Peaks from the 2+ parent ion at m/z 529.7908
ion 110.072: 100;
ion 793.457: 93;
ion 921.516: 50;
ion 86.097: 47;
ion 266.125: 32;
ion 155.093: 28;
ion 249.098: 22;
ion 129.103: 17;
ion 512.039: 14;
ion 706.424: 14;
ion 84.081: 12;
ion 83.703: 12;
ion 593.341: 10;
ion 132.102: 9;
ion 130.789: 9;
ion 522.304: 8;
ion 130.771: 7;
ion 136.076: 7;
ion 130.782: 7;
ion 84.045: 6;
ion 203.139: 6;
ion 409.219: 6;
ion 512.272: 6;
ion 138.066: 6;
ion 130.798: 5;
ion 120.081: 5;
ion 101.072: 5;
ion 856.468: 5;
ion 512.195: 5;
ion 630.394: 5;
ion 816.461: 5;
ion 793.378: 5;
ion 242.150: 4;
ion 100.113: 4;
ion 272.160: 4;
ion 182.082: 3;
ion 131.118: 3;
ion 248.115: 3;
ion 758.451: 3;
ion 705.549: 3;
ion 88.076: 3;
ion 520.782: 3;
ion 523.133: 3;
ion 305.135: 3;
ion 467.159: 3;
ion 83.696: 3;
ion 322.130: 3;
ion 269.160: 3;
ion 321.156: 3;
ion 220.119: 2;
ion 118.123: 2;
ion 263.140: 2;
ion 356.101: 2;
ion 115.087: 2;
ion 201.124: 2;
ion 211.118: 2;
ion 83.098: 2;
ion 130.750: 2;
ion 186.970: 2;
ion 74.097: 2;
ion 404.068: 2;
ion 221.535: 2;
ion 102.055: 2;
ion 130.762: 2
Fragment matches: 182.08 y1 +Y; 409.22 y3 +AR; 522.30 y4 +I; 593.34 y5 +A; 706.42 y6 +L; 793.46 y7 +S; 921.52 y8 +Q; 266.13 b2 +HQ; 321.16 y2-NH3; 248.12 b2-H2O; 249.10 b2-NH3; 520.78 parent-H2O++; 201.12 SL internal; 272.16 SLA internal; 84.05 Q-NH3 immonium; 86.10 L/I immonium; 101.07 Q immonium; 110.07 H immonium; 136.08 Y immonium
Putative IDs:
1) HQSLAIARY (high)
Chemical formula: C47H75N15O13; Monoisotopic mass: 1057.5669 Da; Precursor mass error: +0.2 ppm; Backbone bonds with an ion: 7 of 8; Protein match: Hematopoietic prostaglandin D synthase (HPGDS, O60760); Measured neutral mass: 1057.567 Da; Residues the ladder does not order: A7-R8

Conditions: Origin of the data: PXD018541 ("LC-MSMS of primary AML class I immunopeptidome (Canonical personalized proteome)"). Species sampled: Homo sapiens. Conditions of this sample: material: leukemic blasts; clinical group: acute myeloid leukemia; extract: MHC class I peptides. Digestion enzyme: none used. Data were collected on Q Exactive HF.